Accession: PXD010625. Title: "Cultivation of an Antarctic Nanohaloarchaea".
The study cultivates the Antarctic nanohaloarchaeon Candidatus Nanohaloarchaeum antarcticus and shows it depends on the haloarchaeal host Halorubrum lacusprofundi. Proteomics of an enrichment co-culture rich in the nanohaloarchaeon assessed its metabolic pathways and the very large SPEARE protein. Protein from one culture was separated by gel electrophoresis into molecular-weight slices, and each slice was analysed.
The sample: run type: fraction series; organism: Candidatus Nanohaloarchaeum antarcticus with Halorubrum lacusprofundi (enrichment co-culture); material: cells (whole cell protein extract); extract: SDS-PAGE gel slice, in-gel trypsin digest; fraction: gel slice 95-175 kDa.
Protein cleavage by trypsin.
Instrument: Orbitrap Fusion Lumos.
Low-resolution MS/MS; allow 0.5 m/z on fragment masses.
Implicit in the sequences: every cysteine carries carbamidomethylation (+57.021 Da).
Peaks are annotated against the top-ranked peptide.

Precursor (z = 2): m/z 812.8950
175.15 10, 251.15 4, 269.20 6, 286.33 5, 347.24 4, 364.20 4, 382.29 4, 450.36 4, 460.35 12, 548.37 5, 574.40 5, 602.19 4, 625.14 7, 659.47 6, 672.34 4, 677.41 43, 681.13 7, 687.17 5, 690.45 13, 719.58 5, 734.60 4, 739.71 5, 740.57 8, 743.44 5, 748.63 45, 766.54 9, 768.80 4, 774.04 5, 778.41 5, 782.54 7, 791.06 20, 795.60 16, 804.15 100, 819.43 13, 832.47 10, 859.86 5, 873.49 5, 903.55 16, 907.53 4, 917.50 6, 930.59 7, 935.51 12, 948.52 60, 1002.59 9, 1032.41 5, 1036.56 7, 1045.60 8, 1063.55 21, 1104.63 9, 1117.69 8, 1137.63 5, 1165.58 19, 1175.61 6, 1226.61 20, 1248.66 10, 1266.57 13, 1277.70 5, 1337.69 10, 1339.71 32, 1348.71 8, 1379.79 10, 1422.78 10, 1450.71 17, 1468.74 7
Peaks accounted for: 175.15 [y1] | 460.35 [y4] | 690.45 [y6] | 819.43 [y7] | 948.52 [y8] | 1063.55 [y9] | 1226.61 [y10] | 1339.71 [y11] | 748.63 [y12++] | 286.33 [b2] | 677.41 [b5] | 935.51 [b7] | 1036.56 [b8] | 1165.58 [b9] | 1266.57 [b10] | 1379.79 [b11] | 1450.71 [b12] | 672.34 [y6-H2O] | 930.59 [y8-H2O] | 1045.60 [y9-H2O] | 269.20 [b2-NH3] | 382.29 [b3-NH3] | 659.47 [b5-H2O] | 917.50 [b7-H2O] | 1248.66 [b10-H2O] | 778.41 [a6] | 907.53 [a7] | 1137.63 [a9] | 1422.78 [a12] | 804.15 [p-H2O++]
Assignment: ERLYDEETETLAR (confident, 99%)
Modifications: none
Molecular formula: C68H109N19O27
Monoisotopic mass: 1623.7740 Da
Precursor error: +0.9 ppm
Share of listed intensity explained: 69%
Backbone bonds with an ion: 12 of 12
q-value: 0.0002
Order taken from the database: none